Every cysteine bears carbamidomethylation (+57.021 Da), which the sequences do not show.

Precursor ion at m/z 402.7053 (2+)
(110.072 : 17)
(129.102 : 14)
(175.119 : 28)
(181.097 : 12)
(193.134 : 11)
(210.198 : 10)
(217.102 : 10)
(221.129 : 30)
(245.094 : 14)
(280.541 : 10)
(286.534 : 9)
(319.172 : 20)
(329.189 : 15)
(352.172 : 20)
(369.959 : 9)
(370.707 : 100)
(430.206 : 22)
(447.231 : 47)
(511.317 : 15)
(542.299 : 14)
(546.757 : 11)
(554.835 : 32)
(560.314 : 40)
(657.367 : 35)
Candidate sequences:
- M(+15.99)PLQSGR, probability 99%
Mods: oxidation on M1
Molecular formula: C32H57N11O11S
Mass error: +0.1 ppm
Bond coverage: 5 of 6
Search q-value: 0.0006
Precursor neutral mass: 803.396 Da
Order taken from the database: S5-G6
Peaks accounted for: y1 at 175.12; b2-CH4SO at 181.10; a2 at 217.10; b2 at 245.09; y3 at 319.17; y6 2+ at 329.19; precursor-CH4SO 2+ at 370.71; y4-NH3 at 430.21; y4 at 447.23; y5-H2O at 542.30; y5 at 560.31; y6 at 657.37

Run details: Proteolysis was carried out with trypsin. Fragmentation was done with HCD.